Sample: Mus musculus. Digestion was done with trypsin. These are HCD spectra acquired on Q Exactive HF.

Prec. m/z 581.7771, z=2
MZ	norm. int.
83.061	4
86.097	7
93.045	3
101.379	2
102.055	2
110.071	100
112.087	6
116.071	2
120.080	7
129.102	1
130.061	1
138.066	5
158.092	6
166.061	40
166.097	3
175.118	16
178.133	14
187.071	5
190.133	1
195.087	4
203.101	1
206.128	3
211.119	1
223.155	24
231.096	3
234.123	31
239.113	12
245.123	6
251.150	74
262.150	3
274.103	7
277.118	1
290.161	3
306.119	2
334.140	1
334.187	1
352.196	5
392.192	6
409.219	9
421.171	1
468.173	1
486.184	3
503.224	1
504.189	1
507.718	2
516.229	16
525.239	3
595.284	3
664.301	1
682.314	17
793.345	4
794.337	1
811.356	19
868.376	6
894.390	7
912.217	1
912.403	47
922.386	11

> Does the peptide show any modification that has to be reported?
No.

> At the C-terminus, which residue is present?
R, arginine.

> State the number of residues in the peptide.
10 residues in total.

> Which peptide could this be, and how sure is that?
1) LHTESGEFSR - 0.99

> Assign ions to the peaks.
86.10 L/I immonium
102.06 E immonium
110.07 H immonium
112.09 R-NH3 immonium
120.08 F immonium
158.09 y1-NH3+
175.12 y1+
187.07 GE internal
203.10 TE-CO internal
211.12 HT-CO internal
223.16 a2+
231.10 TE internal
239.11 HT internal
245.12 y2-NH3+
251.15 b2+
262.15 y2+
274.10 ESG internal
277.12 EF internal
334.14 GEF internal
334.19 b3-H2O+
352.20 b3+
392.19 y3-NH3+
409.22 y3+
421.17 SGEF internal
516.23 y9-H2O++
525.24 y9++
595.28 y5+
664.30 y6-H2O+
682.31 y6+
793.35 y7-H2O+
794.34 y7-NH3+
811.36 y7+
894.39 y8-H2O+
912.40 y8+

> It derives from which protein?
Myosin-4 (Myh4, Q5SX39), residues 1284 to 1293.

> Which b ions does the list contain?
b2 and b3.

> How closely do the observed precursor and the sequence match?
We calculate m/z 581.7780, so the error is -1.6 ppm.